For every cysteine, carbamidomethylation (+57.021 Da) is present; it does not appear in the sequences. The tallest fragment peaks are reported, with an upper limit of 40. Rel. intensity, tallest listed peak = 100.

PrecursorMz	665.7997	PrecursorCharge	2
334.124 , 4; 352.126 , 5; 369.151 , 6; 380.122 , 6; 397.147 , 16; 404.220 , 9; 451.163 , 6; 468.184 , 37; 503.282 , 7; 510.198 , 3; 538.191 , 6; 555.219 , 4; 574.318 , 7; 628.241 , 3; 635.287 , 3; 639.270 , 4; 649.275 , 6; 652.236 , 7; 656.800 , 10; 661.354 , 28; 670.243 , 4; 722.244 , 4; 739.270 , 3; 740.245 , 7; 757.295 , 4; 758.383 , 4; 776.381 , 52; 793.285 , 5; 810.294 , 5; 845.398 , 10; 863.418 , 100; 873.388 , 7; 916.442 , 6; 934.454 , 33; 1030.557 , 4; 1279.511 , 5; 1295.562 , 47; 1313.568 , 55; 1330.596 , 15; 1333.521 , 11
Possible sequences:
- (pyro)-QGNNASDSAVDAAK 99%
Modified residues: cyclisation to pyroglutamate on the N-terminus; Chemical formula: C52H83N17O24; Monoisotopic mass: 1329.5797 Da; Precursor error: +3.9 ppm; Intensity explained: 69%; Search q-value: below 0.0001
Fragment matches: 369.151 (a4); 380.122 (b4-NH3); 397.147 (b4); 404.220 (y4); 451.163 (b5-NH3); 468.184 (b5); 503.282 (y5); 538.191 (b6-NH3); 555.219 (b6); 574.318 (y6); 652.236 (b7-H2O); 656.800 (prec-H2O++); 661.354 (y7); 670.243 (b7); 739.270 (b8-H2O); 740.245 (b8-NH3); 758.383 (y8-H2O); 776.381 (y8); 810.294 (b9-H2O); 845.398 (y9-H2O); 863.418 (y9); 916.442 (y10-H2O); 934.454 (y10); 1330.596 (prec)

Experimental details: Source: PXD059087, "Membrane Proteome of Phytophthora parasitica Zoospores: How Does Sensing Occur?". Taxon: Phytophthora nicotianae. Experimental condition: material: zoospore flagella membrane fraction; time: zoospore stage; medium: V8 liquid medium, then 2% water agar for 7 days, zoospores released in water; extract: membrane-enriched (Mem-PER), SDS-PAGE gel band in-gel tryptic digest. Digestion: trypsin. Instrument for these spectra: timsTOF Pro.